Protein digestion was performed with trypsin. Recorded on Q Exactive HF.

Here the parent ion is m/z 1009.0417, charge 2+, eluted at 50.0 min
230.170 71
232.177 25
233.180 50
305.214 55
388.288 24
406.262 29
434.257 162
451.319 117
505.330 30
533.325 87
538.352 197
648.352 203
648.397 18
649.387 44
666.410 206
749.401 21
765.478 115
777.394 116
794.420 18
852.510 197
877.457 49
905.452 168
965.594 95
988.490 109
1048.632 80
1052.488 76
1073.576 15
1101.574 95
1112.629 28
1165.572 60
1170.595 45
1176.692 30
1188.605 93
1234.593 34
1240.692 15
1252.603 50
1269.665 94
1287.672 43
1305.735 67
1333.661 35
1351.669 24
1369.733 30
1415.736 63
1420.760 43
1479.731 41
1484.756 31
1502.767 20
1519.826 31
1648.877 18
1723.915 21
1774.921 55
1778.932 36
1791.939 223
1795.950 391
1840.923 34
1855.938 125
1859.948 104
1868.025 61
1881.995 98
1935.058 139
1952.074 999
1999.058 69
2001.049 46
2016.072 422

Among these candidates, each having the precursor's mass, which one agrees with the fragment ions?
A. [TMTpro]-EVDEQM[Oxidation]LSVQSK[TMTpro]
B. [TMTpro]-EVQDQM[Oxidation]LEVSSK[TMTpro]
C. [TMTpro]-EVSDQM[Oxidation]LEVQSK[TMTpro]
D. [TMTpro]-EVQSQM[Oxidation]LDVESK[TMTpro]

A, namely [TMTpro]-EVDEQM[Oxidation]LSVQSK[TMTpro]. Matched b and y fragment ions: 20 for A, 6 for B, 10 for C and 7 for D.

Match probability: 0.99
What each peak is: y1 +K[TMTpro] at 451.319 | y2 +S at 538.352 | y3 +Q at 666.410 | y4 +V at 765.478 | y5 +S at 852.510 | y6 +L at 965.594 | y7 +M[Oxidation] at 1112.629 | y8 +Q at 1240.692 | y9 +E at 1369.733 | y10 +D at 1484.756 | b1 +[TMTpro]-E at 434.257 | b2 +V at 533.325 | b3 +D at 648.352 | b4 +E at 777.394 | b5 +Q at 905.452 | b6 +M[Oxidation] at 1052.488 | b7 +L at 1165.572 | b8 +S at 1252.603 | b9 +V at 1351.669 | b10 +Q at 1479.731 | y3-H2O at 648.397 | y3-NH3 at 649.387 | y7-CH4SO at 1048.632 | y8-CH4SO at 1176.692 | y9-CH4SO at 1305.735 | y10-CH4SO at 1420.760 | y11-CH4SO at 1519.826 | b6-CH4SO at 988.490 | b7-CH4SO at 1101.574 | b8-CH4SO at 1188.605 | b8-H2O at 1234.593 | b9-CH4SO at 1287.672 | b9-H2O at 1333.661 | b10-CH4SO at 1415.736 | b11-CH4SO at 1502.767 | a1 at 406.262 | a2 at 505.330 | a4 at 749.401 | a5 at 877.457 | cleaved tag at 305.214